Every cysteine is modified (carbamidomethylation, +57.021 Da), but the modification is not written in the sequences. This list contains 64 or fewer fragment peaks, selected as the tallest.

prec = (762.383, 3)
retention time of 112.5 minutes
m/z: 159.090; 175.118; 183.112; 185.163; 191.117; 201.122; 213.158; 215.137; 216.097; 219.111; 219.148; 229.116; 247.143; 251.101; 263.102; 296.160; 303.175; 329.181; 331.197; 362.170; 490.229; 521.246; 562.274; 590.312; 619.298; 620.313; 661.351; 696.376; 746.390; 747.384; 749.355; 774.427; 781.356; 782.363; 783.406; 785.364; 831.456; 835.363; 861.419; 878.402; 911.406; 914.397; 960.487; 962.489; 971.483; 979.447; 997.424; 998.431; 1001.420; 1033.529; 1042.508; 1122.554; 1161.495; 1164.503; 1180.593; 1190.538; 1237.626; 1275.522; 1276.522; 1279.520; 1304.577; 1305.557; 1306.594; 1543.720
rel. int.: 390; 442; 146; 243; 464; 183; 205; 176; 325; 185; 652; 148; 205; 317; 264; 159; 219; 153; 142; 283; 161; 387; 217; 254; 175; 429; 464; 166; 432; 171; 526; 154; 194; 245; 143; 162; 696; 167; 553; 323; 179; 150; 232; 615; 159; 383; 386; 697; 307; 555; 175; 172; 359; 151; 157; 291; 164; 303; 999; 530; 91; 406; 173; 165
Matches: {"TNLYIHPAPDLATEEVSQMR": 0.99}
Calculated monoisotopic mass: 2284.1158 Da
Bond coverage: 10 of 19
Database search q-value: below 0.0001
Observed mass: 2284.127 Da
Order taken from the database: T1-N2, Y4-H6, P7-D10, L11-A12, S17-M19
Peak identities:
  749.36 y6+
  175.12 y1+
  620.31 y5+
  521.25 y4+
  979.45 y8+
  216.10 b2+
  878.40 y7+
  1122.55 b10+
  1543.72 y14+
  490.23 y8++
  329.18 b3+
Probably mixed in: VFDYSEYWEGAR [z=2] - b2+ 247.14, y3+ 303.18, b3+ 362.17, y6+ 781.36, y10+ 1275.52

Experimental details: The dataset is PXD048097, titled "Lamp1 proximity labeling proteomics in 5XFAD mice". Source organism: Mus musculus. Sample details: treatment: proximity labeling with Lamp1 bait. The peptides come from proteins digested with trypsin. Spectra were acquired by HCD fragmentation; the instrument was Q Exactive.